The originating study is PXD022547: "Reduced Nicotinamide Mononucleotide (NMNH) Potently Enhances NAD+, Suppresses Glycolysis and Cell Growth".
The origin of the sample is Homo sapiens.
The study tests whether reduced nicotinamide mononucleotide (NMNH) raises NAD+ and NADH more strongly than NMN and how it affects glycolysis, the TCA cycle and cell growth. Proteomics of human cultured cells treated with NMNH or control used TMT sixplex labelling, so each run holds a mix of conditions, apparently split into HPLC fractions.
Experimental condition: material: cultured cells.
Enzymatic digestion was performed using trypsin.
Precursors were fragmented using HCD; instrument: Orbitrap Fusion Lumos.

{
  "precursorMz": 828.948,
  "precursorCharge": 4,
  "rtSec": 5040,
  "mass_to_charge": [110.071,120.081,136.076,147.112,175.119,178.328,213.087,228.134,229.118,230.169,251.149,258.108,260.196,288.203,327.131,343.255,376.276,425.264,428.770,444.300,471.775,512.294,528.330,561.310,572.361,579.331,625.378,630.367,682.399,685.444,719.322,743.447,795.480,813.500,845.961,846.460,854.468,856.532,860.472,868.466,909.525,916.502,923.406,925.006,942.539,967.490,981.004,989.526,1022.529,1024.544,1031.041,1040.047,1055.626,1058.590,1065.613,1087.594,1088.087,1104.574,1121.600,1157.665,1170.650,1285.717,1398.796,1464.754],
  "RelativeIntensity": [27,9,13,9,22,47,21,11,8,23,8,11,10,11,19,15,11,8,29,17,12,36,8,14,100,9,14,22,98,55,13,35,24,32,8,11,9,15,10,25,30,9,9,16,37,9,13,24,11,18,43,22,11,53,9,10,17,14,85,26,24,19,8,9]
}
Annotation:
- 110.071: immonium H
- 175.119: y1
- 213.087: internal-PD
- 228.134: y6^3+
- 229.118: internal-LD
- 230.169: cleaved tag
- 251.149: internal-HL
- 258.108: internal-QE
- 288.203: y2
- 327.131: internal-PDN
- 343.255: b1
- 425.264: y3
- 444.300: b2
- 512.294: y4
- 561.310: y10^2+
- 572.361: b3
- 625.378: y5
- 682.399: y6
- 685.444: b4
- 795.480: y7
- 813.500: b5
- 868.466: b13^2+
- 909.525: y8
- 916.502: b14-NH3^2+
- 925.006: b14^2+
- 942.539: b6
- 981.004: b15-NH3^2+
- 989.526: b15^2+
- 1024.544: y9
- 1031.041: b16-H2O^2+
- 1040.047: b16^2+
- 1055.626: b7
- 1087.594: b17-H2O^2+
- 1088.087: b17-NH3^2+
- 1104.574: y10-NH3
- 1121.600: y10
- 1170.650: b8
Candidates:
1) (tmt)-LTQLQELDLSNNHLETLPDNLGLSHLR (0.99)
PTMs: a TMT 6/10/11-plex tag on the N-terminus; Backbone bonds with an ion: 22 of 26; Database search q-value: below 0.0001; From protein: Leucine-rich repeat and WD repeat-containing protein 1 (LRWD1, Q9UFC0); Protein positions: 46-72; Precursor neutral mass: 3311.763 Da; Residues the ladder does not order: L9-H13